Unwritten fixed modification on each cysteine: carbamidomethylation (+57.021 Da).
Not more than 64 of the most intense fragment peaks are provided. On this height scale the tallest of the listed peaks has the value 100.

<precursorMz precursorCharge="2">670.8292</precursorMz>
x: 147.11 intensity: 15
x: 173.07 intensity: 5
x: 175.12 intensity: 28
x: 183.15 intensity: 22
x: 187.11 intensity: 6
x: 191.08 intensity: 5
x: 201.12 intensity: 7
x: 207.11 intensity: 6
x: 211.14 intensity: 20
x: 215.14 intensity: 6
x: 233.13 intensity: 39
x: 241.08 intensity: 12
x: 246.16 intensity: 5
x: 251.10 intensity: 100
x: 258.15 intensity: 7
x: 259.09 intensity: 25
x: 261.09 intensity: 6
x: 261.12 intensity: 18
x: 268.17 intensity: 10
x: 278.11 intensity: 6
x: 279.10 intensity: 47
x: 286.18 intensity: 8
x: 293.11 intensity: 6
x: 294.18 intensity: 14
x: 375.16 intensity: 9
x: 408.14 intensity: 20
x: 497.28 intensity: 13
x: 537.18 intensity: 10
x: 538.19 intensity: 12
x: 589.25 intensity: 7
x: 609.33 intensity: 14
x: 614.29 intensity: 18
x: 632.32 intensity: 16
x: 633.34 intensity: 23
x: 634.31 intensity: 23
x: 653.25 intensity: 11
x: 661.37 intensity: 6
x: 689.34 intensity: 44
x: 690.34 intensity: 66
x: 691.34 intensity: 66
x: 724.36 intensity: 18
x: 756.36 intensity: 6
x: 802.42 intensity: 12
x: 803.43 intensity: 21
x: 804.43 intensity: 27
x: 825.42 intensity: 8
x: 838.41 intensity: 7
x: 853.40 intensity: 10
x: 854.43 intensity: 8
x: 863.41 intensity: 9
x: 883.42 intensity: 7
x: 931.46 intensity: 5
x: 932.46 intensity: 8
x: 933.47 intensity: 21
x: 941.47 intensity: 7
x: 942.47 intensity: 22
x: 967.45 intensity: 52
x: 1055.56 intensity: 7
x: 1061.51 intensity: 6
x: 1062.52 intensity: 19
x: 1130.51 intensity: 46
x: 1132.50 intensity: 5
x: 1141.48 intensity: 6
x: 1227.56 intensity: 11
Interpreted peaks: y1 +R = 175.12, y2 +A = 246.16, y5 +SYL = 609.33, y6 +D = 724.36, y7 +E = 853.40, y8 +N = 967.45, y9 +Y = 1130.51, y10 +P = 1227.56, y10 2+ = 614.29, b2 +LP = 211.14, a2 = 183.15, internal-PYN = 375.16
Plausible peptides:
* LPYNEDSYLAR | very high
Molecular formula: C60H89N15O20
Monoisotopic mass: 1339.6408 Da
Bond coverage: 8 of 10
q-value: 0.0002
Order taken from the database: S7-L9
Looks chimeric with: DYEEIGPSICR [z=2] - b2 = 279.10, b3 = 408.14, b4 = 537.18, y5 = 632.32, y6 = 689.34, y7 = 802.42, y8 = 931.46

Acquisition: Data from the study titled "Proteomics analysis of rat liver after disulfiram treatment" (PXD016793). Sample organism: Rattus norvegicus. Conditions of this sample: strain: Sprague-Dawley; material: liver; treatment: none (standard diet alone); dose: 0 mg/kg body weight; medium: standard diet; time: 12 weeks. Digestion enzyme: trypsin. Mass spectrometer Q Exactive, fragmentation HCD.